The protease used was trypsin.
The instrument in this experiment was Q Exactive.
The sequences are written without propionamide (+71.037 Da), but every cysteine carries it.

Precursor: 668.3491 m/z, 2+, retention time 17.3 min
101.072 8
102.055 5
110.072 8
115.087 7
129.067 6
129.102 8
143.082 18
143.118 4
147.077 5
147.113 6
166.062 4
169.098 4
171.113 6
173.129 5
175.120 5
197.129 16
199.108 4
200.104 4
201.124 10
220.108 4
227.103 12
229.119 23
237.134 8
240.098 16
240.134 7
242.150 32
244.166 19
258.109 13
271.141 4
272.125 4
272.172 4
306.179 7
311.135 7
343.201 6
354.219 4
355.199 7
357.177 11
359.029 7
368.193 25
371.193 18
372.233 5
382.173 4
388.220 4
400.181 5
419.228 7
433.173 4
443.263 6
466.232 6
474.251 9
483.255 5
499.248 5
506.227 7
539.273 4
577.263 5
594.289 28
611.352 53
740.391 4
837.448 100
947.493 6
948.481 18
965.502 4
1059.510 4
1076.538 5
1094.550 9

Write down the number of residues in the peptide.
The peptide has 13 residues.

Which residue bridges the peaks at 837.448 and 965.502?
The separation is 128.054, consistent with glutamine (Q) at residue mass 128.059.

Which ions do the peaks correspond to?
y1 +K 147.113
y2 +P 244.166
y4 +AQ 443.263
y6 +PA 611.352
y6^2 306.179
y7 +E 740.391
y8 +P 837.448
y8^2 419.228
y9 +Q 965.502
y9^2 483.255
y10 +E 1094.550
b2 +AA 143.082
b3 +V 242.150
b4 +E 371.193
b5 +Q 499.248
y1-H2O 129.102
y3-NH3 355.199
y9-H2O 947.493
y9-NH3 948.481
y9-H2O^2 474.251
y10-H2O 1076.538
a2 115.087
a4 343.201
internal AV-CO 143.118
internal PA 169.098
internal AV 171.113
internal PE-CO 199.108
internal AQ 200.104
internal VE-CO 201.124
internal PE 227.103
internal VE 229.119
internal EQ-H2O 240.098
internal PAA 240.134
internal EQ 258.109
internal AAQ 271.141
internal VEQ 357.177
internal PAAQ 368.193
internal PEPAA 466.232
internal PEPAAQ 594.289
imm Q 101.072
imm E 102.055

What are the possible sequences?
1. AAVEQPEPAAQPK | 99%

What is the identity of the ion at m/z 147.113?
Assignment for m/z 147.113: y1, i.e. the last residue (K), charge 1+.

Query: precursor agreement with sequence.
theoretical_mz=668.3488; error=+0.5 ppm.

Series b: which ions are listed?
b2, b3, b4 and b5.

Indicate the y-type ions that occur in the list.
y1, y2, y4, y6, y7, y8, y9 and y10.